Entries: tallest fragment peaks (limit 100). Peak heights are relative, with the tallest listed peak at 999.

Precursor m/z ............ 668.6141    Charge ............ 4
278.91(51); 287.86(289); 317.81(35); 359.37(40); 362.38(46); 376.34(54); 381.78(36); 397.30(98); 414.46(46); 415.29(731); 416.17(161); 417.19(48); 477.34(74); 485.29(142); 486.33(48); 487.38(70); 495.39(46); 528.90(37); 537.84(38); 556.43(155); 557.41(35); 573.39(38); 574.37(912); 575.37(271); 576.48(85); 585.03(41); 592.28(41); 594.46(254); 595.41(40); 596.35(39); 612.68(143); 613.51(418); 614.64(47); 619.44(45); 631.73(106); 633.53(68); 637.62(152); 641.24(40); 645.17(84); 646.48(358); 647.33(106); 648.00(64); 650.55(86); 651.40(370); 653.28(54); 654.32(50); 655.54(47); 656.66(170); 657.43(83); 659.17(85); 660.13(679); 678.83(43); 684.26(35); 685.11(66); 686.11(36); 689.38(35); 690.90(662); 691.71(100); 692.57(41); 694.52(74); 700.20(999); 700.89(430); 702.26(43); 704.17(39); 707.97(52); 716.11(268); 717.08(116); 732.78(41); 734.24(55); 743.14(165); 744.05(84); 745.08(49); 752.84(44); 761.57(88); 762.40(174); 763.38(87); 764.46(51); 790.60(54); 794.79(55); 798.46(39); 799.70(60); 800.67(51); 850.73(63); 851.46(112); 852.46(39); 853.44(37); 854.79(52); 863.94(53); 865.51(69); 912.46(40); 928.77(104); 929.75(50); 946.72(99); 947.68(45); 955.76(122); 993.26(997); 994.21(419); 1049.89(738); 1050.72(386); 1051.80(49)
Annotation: 376.34 y(1), 574.37 y(3), 287.86 y(3)^2, 743.14 y(11)^2, 955.76 y(15)^2, 637.62 y(15)^3, 762.40 b(4), 645.17 b(9)^2, 928.77 b(14)^2, 993.26 b(15)^2, 1049.89 b(16)^2, 556.43 y(3)-18, 946.72 y(15)-18^2 or b(6), 575.37 y(3) isotope, 763.38 b(4) isotope
Hits: {"(+229.16)-EFQQPSQITESTIHEIPTK(+229.16)": "99%"}
Modified residues: a TMT 6/10/11-plex tag on the N-terminus and a TMT 6/10/11-plex tag on K19 | Error: +0.1 ppm | Cleavages seen: 7 of 18 | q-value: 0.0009 | Protein match: Centrosomal protein of 170 kDa (CEP170, Q5SW79) | Residues: 247-265 | Precursor neutral mass: 2670.427 Da

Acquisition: Biological source: Homo sapiens. Sample conditions: material: GFP-trap pulldown from cultured cells; treatment: GFP-trap pull-down; method: TMT 10plex, high-pH fractionated, SPS-MS3, Proteome Discoverer result file. enzyme=trypsin. Fragmentation was done with CID. MS2 resolution: low (0.5 m/z tolerance).